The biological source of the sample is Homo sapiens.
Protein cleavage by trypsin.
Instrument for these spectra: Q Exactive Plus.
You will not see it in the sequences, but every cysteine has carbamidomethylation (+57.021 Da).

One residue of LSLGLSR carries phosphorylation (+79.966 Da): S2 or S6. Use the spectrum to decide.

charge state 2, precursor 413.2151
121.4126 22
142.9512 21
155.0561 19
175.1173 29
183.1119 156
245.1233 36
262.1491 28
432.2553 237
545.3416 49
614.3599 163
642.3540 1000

The residue carrying it is S2: LS[Phospho]LGLSR. The modification must be on S2, not on S6, to fit y2 at 262.1491, y4 at 432.2553 and y5 at 545.3416.

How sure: fairly high
Lower-ranked matches: IS[Phospho]LGISR [very low]
What each peak is under the best match:
175.12  y1
183.11  b2-H3PO4
245.12  y2-NH3
262.15  y2
432.26  y4
545.34  y5
614.36  y6-H3PO4